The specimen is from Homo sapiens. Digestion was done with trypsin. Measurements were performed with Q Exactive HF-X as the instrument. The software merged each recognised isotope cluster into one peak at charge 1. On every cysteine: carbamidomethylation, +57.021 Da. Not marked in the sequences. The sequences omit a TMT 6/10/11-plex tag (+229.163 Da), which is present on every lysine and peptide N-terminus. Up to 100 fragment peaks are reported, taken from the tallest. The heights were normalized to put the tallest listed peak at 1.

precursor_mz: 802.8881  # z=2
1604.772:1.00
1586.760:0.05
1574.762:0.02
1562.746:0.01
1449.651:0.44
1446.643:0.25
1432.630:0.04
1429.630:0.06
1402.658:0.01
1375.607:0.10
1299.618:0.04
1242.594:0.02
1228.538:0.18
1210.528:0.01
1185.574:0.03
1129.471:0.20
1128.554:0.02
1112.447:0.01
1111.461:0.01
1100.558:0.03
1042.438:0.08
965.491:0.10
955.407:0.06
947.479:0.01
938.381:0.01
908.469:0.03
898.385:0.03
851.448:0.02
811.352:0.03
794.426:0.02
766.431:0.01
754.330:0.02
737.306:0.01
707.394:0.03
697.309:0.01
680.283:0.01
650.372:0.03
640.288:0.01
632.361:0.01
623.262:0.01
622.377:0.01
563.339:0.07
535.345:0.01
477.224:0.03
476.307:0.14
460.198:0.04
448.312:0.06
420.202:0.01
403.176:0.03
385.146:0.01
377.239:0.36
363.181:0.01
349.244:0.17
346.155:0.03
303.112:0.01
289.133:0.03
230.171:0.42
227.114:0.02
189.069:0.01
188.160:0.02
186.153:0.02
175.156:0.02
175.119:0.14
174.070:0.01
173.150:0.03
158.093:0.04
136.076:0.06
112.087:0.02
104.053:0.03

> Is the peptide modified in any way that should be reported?
None.

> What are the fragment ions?
ion	m/z
y1	175.12
y3	363.18
y4	420.20
y5	477.22
y6	640.29
y7	697.31
y8	754.33
y9	811.35
y10	898.39
y11	955.41
y12	1042.44
y13	1129.47
y14	1228.54
b1	377.24
b2	476.31
b3	563.34
b4	650.37
b5	707.39
b6	794.43
b7	851.45
b8	908.47
b9	965.49
b10	1128.55
b11	1185.57
b12	1242.59
b13	1299.62
y1-NH3	158.09
y2-NH3	289.13
y3-NH3	346.16
y4-NH3	403.18
y5-NH3	460.20
y6-NH3	623.26
y7-NH3	680.28
y8-NH3	737.31
y11-NH3	938.38
y13-H2O	1111.46
y13-NH3	1112.45
y14-H2O	1210.53
b4-H2O	632.36
b9-H2O	947.48
a1	349.24
a2	448.31
a3	535.35
a4	622.38
a6	766.43
a10	1100.56
parent	1604.77
internal GM	189.07
internal GGGM	303.11
immonium M	104.05
immonium R-NH3	112.09
immonium Y	136.08
cleaved tag	230.17

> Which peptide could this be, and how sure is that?
FVSSGSGGGYGGGMR - 99%

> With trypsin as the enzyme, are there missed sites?
No, none.

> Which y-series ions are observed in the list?
y1, y3, y4, y5, y6, y7, y8, y9, y10, y11, y12, y13 and y14.